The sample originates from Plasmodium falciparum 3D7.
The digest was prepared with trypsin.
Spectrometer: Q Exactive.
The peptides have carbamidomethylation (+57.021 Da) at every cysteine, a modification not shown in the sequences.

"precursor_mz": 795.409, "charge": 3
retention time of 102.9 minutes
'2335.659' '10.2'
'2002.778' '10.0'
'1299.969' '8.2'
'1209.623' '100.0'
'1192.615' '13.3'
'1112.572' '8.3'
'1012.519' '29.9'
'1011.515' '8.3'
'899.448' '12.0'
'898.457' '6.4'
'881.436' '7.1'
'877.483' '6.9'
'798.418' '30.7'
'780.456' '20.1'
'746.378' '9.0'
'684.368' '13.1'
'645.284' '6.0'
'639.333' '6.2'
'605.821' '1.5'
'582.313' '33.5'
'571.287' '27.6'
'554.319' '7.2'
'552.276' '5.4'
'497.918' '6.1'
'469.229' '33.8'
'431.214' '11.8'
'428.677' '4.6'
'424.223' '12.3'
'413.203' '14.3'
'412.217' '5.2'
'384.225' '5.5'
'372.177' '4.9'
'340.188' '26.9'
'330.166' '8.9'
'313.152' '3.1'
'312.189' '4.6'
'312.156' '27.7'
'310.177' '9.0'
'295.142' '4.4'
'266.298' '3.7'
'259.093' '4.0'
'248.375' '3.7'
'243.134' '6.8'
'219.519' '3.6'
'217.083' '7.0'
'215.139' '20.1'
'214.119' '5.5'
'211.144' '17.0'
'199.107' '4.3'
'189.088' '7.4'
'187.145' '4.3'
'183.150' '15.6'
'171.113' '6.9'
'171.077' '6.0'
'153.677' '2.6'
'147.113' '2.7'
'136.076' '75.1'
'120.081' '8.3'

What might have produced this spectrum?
{"N[Deamidated]TLTPLEELYPTNVNLFNYK": "98%"}

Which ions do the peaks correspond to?
147.113 -> y1, 310.177 -> y2, 424.223 -> y3, 571.287 -> y4, 684.368 -> y5, 798.418 -> y6, 1011.515 -> y8, 1112.572 -> y9, 1209.623 -> y10, 217.083 -> b2, 330.166 -> b3, 431.214 -> b4, 899.448 -> b8, 1012.519 -> b9, 1192.615 -> y10-NH3, 312.156 -> b3-H2O, 413.203 -> b4-H2O, 881.436 -> b8-H2O, 189.088 -> a2, 171.113 -> TP-CO internal, 183.150 -> PL-CO internal, 187.145 -> TL-CO internal, 199.107 -> TP internal, 211.144 -> PL internal, 214.119 -> NV internal, 215.139 -> TL internal, 243.134 -> LE internal, 259.093 -> EE internal, 295.142 -> PTN-H2O internal, 312.189 -> LTP internal, 313.152 -> PTN internal, 340.188 -> PLE internal, 372.177 -> LEE internal, 412.217 -> PTNV internal, 469.229 -> PLEE internal, 582.313 -> PLEEL internal, 120.081 -> immonium F, 136.076 -> immonium Y

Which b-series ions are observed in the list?
b2, b3, b4, b8 and b9.

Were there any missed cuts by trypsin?
Count: 0.

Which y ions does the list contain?
y1, y2, y3, y4, y5, y6, y8, y9 and y10.